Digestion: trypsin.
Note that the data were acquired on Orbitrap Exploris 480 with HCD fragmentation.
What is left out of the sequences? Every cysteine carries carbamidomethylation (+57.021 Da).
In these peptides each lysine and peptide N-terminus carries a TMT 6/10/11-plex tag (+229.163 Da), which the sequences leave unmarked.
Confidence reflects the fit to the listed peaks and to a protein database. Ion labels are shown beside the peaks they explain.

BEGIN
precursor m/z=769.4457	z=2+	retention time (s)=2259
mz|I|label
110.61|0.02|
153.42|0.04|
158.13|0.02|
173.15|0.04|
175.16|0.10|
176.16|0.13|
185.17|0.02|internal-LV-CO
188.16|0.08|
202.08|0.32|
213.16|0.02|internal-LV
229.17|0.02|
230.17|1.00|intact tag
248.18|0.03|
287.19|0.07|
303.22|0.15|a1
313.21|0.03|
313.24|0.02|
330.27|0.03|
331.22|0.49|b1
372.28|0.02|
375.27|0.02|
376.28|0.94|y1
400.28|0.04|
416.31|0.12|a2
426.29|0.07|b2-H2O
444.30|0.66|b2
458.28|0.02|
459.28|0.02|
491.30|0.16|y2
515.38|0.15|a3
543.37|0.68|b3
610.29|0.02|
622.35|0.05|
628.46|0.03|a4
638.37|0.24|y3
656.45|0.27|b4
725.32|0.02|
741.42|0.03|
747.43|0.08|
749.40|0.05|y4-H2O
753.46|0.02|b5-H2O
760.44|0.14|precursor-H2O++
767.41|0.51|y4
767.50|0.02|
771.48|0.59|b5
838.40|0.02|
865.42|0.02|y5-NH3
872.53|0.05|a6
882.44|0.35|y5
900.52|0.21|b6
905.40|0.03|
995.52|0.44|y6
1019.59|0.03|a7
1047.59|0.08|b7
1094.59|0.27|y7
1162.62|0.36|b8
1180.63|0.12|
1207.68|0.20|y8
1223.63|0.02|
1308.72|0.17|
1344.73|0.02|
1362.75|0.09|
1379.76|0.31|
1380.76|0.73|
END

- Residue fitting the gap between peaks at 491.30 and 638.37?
  The residue mass of phenylalanine (F) is 147.07, which matches the gap of 147.07.

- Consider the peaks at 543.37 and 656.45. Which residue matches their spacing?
  That is a gap of 113.08, so it matches leucine or isoleucine (L/I) (residue mass 113.08).

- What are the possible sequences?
  * TLVLDEFDK, probability 99%

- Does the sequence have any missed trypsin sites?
  None present.

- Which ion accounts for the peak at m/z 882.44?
  The annotation at m/z 882.44 is y5, which stands for the last 5 residues (DEFDK), charge 1+.